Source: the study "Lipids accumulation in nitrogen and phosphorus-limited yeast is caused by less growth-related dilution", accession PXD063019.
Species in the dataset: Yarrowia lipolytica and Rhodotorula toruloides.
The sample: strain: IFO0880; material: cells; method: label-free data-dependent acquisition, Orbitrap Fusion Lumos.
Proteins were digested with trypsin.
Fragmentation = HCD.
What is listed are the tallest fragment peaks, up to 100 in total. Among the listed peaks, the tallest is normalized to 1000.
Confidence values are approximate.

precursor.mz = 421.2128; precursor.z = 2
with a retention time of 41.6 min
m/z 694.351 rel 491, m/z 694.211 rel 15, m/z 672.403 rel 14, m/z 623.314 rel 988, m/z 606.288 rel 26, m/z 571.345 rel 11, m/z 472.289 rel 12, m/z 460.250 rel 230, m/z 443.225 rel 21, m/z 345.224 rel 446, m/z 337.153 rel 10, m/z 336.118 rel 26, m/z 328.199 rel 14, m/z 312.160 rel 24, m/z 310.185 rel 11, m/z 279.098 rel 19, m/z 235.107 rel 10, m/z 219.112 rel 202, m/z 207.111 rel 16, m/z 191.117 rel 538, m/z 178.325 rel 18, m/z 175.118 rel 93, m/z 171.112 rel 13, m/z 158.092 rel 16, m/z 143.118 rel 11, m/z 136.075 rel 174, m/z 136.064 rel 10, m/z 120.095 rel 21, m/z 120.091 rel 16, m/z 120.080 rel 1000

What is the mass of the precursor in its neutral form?
The m/z less the proton mass (1.00728), all multiplied by 2, is 840.411 Da.

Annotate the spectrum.
175.12 is y1 +R, 345.22 is y3 +GL, 460.25 is y4 +D, 623.31 is y5 +Y, 312.16 is y5 2+, 694.35 is y6 +A, 219.11 is b2 +FA, 158.09 is y1-NH3, 328.20 is y3-NH3, 443.23 is y4-NH3, 606.29 is y5-NH3, 191.12 is a2, 143.12 is internal GL-CO, 171.11 is internal GL, 207.11 is internal AY-CO, 235.11 is internal AY, 279.10 is internal YD, 336.12 is internal YDG, 120.08 is imm. F, 136.08 is imm. Y

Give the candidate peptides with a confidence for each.
#1 FAYDGLR (high)

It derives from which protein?
NADH-ubiquinone oxidoreductase 78 kDa subunit, mitochondrial (FGENESH: predicted gene_3.235, A0A0K3CAL9, Rhodotorula toruloides), residues 323 to 329; the same sequence is also encoded elsewhere (other genes: 3).